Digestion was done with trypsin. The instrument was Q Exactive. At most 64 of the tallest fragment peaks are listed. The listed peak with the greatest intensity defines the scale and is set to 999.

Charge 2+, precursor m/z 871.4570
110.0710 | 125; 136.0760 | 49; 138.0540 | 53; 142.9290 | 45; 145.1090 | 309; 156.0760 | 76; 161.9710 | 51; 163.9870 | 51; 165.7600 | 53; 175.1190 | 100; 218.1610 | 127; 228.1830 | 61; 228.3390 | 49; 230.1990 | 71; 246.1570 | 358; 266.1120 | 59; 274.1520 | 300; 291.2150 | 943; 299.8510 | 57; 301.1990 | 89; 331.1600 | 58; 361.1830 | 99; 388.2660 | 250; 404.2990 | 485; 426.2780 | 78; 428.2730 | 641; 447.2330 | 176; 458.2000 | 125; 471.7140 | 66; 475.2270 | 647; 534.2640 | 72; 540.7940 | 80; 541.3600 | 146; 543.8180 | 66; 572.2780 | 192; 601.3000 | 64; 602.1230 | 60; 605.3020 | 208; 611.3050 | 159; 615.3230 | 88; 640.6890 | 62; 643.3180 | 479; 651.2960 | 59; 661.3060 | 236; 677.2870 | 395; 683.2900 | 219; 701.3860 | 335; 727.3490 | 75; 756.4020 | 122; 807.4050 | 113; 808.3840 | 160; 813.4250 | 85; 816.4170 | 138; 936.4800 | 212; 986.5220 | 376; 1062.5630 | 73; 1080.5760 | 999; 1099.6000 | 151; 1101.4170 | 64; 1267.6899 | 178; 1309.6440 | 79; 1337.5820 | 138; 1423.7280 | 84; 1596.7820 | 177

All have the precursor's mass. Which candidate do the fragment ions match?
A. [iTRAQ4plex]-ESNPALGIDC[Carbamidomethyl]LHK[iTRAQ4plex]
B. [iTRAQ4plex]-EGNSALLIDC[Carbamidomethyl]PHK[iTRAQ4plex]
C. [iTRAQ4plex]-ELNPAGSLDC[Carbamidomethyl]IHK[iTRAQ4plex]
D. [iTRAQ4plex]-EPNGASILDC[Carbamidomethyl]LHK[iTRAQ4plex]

Answer: A

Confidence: confident
Peaks accounted for:
| m/z | ion |
|---|---|
| 291.2150 | y1+ |
| 428.2730 | y2+ |
| 541.3600 | y3+ |
| 701.3860 | y4+ |
| 816.4170 | y5+ |
| 986.5220 | y7+ |
| 1099.6000 | y8+ |
| 1267.6899 | y10+ |
| 274.1520 | b1+ |
| 361.1830 | b2+ |
| 475.2270 | b3+ |
| 572.2780 | b4+ |
| 643.3180 | b5+ |
| 756.4020 | b6+ |
| 813.4250 | b7+ |
| 458.2000 | b3-NH3+ |
| 246.1570 | a1+ |
| 447.2330 | a3+ |
| 615.3230 | a5+ |
| 110.0710 | imm H |
| 145.1090 | intact tag |